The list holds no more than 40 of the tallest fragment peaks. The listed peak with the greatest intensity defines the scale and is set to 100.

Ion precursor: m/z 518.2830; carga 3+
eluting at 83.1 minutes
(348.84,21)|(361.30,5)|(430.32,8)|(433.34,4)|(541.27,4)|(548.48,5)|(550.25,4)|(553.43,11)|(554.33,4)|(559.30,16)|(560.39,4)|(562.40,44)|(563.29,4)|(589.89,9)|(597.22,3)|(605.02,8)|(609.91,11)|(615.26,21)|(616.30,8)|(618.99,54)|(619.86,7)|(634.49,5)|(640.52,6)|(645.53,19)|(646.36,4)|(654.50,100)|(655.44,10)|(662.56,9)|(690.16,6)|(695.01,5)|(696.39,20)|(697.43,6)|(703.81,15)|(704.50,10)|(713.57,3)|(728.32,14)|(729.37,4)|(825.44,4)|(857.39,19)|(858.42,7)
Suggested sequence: ERISELEHELAVK
Posterior probability: 99%
Close rivals: none
Share of listed intensity explained: 78%; Backbone bonds with an ion: 8 of 12; Order not fixed by the main ion series: E1-R2, I3-E5, V12-K13
Interpreted peaks:
y6^2 348.84
y4 430.32
y5-18 541.27
b9-18^2 553.43
y5 559.30
y5 iso1 560.39
b9^2 562.40
b5-18 597.22
b10-18^2 609.91
b5 615.26
b5 iso1 616.30
b10^2 618.99
y11^2 634.49
b11-18^2 645.53
b11^2 654.50
y6 696.39
y6 iso1 697.43
b6 728.32
b6 iso1 729.37
y7 825.44
b7 857.39
b7 iso1 858.42

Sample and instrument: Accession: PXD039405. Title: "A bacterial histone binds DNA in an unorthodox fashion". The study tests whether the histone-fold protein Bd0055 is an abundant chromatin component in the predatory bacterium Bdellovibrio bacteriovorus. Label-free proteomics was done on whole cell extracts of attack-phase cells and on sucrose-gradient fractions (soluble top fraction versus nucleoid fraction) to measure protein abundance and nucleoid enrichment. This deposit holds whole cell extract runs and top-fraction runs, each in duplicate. Sample conditions: organism: Bdellovibrio bacteriovorus; material: cells; extract: sucrose gradient top fraction (soluble cytosolic proteins); method: LTQ Orbitrap Velos, CID, 120 min stepped gradient. The digesting enzyme was trypsin. The data were collected using CID fragmentation. MS2 resolution: low (0.5 m/z tolerance).